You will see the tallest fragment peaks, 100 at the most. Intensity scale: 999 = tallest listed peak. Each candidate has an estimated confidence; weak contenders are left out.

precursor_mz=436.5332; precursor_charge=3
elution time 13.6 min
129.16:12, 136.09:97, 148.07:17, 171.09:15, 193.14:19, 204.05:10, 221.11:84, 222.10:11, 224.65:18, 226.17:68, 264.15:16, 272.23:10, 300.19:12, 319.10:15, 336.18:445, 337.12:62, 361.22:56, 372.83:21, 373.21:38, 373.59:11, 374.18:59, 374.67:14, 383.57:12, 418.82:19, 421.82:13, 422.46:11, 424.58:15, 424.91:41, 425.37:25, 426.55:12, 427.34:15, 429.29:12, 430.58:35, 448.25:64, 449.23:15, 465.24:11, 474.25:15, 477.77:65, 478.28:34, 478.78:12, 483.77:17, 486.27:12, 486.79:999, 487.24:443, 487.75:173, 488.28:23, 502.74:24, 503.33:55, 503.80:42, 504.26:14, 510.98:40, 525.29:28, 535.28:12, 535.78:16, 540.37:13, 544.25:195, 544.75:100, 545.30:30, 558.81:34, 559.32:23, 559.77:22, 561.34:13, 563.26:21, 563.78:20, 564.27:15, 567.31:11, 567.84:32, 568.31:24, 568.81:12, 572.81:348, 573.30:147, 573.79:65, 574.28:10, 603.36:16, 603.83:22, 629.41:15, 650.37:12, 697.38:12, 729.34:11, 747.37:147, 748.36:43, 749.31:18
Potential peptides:
#1 YGDPKPSDSGER: 0.99
Elemental formula: C54H82N16O22
Calculated monoisotopic mass: 1306.5790 Da
Mass error: -0.9 ppm
Cleavages seen: 8 of 11
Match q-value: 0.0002
Protein: Response regulator receiver and ANTAR domain protein (Blon_1744, B7GSY9)
Protein positions: 250-261
Protein's organism: Bifidobacterium longum
Precursor neutral mass: 1306.578 Da
Fragment assignments: 361.22 y3; 448.25 y4; 563.26 y5; 747.37 y7; 374.18 y7 2+; 486.79 y9 2+; 544.75 y10 2+; 572.81 y11 2+; 221.11 b2; 336.18 b3; 373.21 b7 2+; 502.74 b10 2+; 136.09 Y immonium; 449.23 y4 isotope; 748.36 y7 isotope

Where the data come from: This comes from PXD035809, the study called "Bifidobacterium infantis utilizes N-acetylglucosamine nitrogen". Species in the dataset: Bifidobacterium longum subsp. infantis and Bifidobacterium longum subsp. infantis ATCC 15697 = JCM 1222 = DSM 20088. Sample conditions: strain: ATCC 15697 (UMA 272); material: cells; medium: modified MRS with L-cysteine 0.03% only; time: mid-exponential phase. Digested with trypsin. The measurements were made on Orbitrap Fusion. MS2 resolution: low (0.5 m/z tolerance).